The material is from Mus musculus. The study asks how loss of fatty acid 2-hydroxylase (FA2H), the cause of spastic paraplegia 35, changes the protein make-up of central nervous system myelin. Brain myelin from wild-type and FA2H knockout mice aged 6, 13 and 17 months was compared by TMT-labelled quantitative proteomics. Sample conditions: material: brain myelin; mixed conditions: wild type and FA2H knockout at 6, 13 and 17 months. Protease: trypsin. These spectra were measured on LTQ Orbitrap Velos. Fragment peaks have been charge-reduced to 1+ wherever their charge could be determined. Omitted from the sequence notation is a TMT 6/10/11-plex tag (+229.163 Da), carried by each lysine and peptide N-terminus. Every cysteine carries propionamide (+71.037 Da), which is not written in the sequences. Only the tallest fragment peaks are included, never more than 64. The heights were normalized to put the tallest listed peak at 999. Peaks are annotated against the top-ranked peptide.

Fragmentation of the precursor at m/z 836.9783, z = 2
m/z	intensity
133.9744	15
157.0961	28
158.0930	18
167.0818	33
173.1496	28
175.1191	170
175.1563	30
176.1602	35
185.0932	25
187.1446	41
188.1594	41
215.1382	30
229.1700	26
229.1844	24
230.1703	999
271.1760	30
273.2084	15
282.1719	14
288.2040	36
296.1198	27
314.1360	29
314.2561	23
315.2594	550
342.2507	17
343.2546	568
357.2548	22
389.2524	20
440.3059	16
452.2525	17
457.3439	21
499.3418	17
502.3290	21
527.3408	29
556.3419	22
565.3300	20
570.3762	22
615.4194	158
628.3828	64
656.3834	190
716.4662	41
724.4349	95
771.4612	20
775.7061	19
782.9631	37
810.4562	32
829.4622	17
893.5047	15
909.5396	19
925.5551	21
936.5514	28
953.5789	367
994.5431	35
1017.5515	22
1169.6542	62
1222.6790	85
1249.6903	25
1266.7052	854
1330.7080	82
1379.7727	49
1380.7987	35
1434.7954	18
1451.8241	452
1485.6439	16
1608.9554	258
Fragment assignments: internal PS-CO = 157.0961 | y1-NH3 = 158.0930 | internal PS-H2O = 167.0818 | y1 = 175.1191 | internal PS = 185.0932 | internal TL-CO = 187.1446 | internal TL = 215.1382 | tag ion = 230.1703 | y2-NH3 = 271.1760 | y2 = 288.2040 | internal PSE = 314.1360 | a1 = 315.2594 | b1 = 343.2546 | y3 = 389.2524 | b2 = 440.3059 | y8-NH3++ = 452.2525 | a3 = 499.3418 | y4 = 502.3290 | b3 = 527.3408 | y5 = 615.4194 | a4 = 628.3828 | b4 = 656.3834 | y6 = 716.4662 | b6 = 810.4562 | y9-CH4SO = 953.5789 | b8-CH4SO = 994.5431 | y11-CH4SO = 1169.6542 | b10-H2O = 1266.7052 | y12 = 1330.7080
Leading candidate: LPSEPGM(+15.99)TLLTIR (99%)
Mass error: -0.7 ppm
Cleavages seen: 11 of 12
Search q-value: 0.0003
Organism: Mus musculus
Observed mass: 1671.942 Da